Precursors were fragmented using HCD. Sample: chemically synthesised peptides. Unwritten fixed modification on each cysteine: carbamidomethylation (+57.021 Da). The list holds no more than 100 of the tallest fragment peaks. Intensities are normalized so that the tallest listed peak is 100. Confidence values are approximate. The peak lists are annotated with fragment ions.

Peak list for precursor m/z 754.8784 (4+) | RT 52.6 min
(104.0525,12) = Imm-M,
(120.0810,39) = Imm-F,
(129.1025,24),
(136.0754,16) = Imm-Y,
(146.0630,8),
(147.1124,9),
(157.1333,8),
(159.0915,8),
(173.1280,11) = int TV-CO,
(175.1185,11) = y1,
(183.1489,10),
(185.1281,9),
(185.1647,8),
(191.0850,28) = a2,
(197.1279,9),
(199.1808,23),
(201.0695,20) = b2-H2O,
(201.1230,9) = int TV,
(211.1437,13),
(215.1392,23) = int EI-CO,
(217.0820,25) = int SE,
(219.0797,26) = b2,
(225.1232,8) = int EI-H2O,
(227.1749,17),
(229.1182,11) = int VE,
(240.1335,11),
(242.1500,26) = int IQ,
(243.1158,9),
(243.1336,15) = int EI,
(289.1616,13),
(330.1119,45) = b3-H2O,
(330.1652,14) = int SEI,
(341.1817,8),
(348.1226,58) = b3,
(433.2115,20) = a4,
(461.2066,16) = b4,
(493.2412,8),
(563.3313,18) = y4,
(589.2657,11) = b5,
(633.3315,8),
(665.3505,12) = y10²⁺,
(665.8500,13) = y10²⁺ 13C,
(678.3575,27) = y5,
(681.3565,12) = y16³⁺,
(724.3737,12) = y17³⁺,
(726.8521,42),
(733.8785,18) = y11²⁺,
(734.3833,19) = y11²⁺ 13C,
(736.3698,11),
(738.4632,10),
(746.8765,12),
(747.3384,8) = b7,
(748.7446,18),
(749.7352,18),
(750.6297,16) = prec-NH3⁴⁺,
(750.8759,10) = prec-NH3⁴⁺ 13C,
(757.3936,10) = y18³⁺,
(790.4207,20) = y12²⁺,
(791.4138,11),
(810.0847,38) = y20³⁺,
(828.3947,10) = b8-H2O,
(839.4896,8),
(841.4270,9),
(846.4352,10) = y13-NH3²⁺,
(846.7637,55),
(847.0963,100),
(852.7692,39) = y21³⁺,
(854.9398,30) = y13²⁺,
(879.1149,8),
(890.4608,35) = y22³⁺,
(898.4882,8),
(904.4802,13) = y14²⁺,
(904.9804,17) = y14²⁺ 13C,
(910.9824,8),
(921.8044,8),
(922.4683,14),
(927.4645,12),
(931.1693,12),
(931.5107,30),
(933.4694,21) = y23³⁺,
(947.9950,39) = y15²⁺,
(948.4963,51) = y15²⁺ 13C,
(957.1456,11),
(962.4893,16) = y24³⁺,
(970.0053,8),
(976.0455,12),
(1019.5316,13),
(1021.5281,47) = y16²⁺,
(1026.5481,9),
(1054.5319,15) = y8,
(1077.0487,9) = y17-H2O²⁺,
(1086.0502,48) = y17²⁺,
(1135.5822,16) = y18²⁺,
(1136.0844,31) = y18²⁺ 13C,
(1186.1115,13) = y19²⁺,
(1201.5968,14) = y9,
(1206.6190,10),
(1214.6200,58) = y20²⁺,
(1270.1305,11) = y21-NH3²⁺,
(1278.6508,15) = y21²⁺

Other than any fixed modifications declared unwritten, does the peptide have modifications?
No modification to report.

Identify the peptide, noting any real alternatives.
MSEIQGTVEFSVELHKFYNVDLFQR
Match probability: 0.99
Also possible: none found